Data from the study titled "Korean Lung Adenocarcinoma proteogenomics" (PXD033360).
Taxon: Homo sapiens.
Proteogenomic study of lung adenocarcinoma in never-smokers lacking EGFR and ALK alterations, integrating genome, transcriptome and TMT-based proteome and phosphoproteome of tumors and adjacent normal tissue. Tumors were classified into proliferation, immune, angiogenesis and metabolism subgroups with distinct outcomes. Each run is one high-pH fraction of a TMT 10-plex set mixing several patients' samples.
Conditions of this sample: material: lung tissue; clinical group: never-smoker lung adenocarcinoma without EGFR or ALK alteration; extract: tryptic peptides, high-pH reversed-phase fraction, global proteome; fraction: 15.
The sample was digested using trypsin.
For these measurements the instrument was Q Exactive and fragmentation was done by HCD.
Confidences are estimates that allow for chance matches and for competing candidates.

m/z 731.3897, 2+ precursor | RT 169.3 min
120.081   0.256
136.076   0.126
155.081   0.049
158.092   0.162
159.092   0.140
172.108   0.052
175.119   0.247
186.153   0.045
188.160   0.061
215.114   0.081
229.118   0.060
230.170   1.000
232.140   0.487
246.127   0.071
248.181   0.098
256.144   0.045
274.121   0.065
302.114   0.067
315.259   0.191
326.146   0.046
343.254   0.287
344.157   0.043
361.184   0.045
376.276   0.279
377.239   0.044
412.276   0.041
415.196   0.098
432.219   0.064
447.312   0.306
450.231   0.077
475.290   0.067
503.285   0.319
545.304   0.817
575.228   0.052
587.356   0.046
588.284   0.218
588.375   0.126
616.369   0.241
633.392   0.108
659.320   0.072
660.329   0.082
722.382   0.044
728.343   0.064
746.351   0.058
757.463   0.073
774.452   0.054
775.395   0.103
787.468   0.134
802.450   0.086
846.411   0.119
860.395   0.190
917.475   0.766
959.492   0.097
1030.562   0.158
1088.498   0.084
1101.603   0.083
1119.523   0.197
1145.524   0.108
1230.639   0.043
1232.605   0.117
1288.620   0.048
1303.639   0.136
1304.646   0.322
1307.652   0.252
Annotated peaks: 175.119 y1 | 232.140 y2 | 361.184 y3 | 432.219 y4 | 545.304 y5 | 660.329 y6 | 846.411 y7 | 959.492 y8 | 1119.523 y9 | 343.254 b1 | 503.285 b2 | 616.369 b3 | 802.450 b4 | 917.475 b5 | 1030.562 b6 | 1101.603 b7 | 1230.639 b8 | 158.092 y1-NH3 | 215.114 y2-NH3 | 344.157 y3-NH3 | 415.196 y4-NH3 | 315.259 a1 | 475.290 a2 | 588.375 a3 | 774.452 a4 | 722.382 precursor-H2O^2 | 229.118 internal-DL | 246.127 internal-C(cam)L-CO | 274.121 internal-C(cam)L | 302.114 internal-WD | 575.228 internal-C(cam)LWD | 159.092 W immonium | 230.170 whole tag
Peptide candidates:
1) (tmt)-LC(cam)LWDLAEGR	very strong, 99%
PTMs: a TMT 6/10/11-plex tag on the N-terminus and carbamidomethylation on C2 | Elemental formula: C62[13C]4H105N16[15N]O18S | Calculated monoisotopic mass: 1460.7649 Da | Error: -0.0 ppm | Matched intensity: 64% | Bonds covered: 9 of 9 | From protein: Guanine nucleotide-binding protein subunit beta-like protein 1 (GNB1L, Q9BYB4) | Protein positions: 92-101